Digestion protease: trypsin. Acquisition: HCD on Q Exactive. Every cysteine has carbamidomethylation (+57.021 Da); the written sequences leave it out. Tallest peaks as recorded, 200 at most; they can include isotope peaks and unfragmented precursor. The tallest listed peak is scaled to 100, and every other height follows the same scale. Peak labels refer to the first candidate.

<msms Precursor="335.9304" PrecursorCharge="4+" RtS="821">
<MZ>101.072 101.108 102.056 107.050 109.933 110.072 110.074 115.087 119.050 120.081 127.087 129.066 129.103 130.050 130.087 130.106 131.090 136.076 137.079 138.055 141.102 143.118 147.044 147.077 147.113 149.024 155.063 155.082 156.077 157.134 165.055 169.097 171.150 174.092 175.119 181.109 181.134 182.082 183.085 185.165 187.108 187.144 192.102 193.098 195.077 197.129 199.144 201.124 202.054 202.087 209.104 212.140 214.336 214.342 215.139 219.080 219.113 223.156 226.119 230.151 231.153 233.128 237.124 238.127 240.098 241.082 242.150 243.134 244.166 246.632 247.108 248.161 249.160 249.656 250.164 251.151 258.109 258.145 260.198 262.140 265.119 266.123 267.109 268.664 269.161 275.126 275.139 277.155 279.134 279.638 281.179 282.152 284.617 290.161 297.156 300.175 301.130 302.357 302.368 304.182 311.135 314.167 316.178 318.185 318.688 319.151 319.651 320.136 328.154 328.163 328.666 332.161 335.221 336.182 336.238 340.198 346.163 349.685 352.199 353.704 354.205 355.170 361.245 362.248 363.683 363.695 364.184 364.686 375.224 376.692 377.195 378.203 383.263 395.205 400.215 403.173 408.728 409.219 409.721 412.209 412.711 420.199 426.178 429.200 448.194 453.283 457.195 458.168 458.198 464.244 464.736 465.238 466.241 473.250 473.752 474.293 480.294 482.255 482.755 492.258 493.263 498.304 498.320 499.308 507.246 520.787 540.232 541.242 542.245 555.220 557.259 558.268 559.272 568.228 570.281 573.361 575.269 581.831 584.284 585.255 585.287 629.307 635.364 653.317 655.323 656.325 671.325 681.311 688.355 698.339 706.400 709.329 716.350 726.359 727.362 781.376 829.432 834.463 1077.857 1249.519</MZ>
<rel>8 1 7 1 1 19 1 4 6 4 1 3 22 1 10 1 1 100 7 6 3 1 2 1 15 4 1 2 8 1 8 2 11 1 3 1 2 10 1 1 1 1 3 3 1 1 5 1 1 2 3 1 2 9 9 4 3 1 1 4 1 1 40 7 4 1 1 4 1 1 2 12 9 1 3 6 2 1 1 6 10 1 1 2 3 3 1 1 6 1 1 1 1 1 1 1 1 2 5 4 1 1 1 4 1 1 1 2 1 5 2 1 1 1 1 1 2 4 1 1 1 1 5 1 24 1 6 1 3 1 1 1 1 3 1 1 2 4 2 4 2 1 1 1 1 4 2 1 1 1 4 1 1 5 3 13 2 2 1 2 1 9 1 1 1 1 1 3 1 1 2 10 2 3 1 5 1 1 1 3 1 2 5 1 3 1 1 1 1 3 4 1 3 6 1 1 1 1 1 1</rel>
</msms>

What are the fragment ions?
147.113 (y1), 248.161 (y2), 361.245 (y3), 498.304 (y4), 249.656 (y4^2+), 635.364 (y5), 318.185 (y5^2+), 706.400 (y6), 353.704 (y6^2+), 834.463 (y7), 482.255 (y8^2+), 265.119 (b2), 378.203 (b3), 507.246 (b4), 129.103 (y1-18), 130.087 (y1-17), 230.151 (y2-18), 480.294 (y4-18), 408.728 (y7-18^2+), 409.219 (y7-17^2+), 473.250 (y8-18^2+), 247.108 (b2-18), 237.124 (a2), 181.109 (int(AH-28)), 187.144 (int(LT-28)), 197.129 (int(LT-18)), 209.104 (int(AH)), 215.139 (int(LT)), 223.156 (int(HL-28)), 240.098 (int(EQ-18)), 243.134 (int(LE)), 249.160 (int(YL-28)), 251.151 (int(HL)), 258.109 (int(EQ)), 275.126 (int(HH)), 277.155 (int(YL)), 346.163 (int(AHH)), 352.199 (int(HLT)), 101.072 (imm(Q)), 101.108 (imm(K)), 102.056 (imm(E)), 110.072 (imm(H)), 136.076 (imm(Y)), 130.106 (y1-18 isotope), 131.090 (y1-17 isotope), 137.079 (imm(Y) isotope), 231.153 (y2-18 isotope), 238.127 (a2 isotope), 250.164 (int(YL-28) isotope), 266.123 (b2 isotope), 318.688 (y5^2+ isotope), 354.205 (y6^2+ isotope), 362.248 (y3 isotope), 409.721 (y7-17^2+ isotope), 473.752 (y8-18^2+ isotope), 482.755 (y8^2+ isotope), 499.308 (y4 isotope)

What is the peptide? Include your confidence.
  TYLEQAHHLTK	secure

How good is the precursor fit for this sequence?
theoretical_mz=335.9294; error=+3.0 ppm.

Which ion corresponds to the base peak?
It is imm(Y) at m/z 136.076: the immonium ion of tyrosine.

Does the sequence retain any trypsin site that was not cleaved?
No site was missed.

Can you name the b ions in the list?
b2, b3 and b4.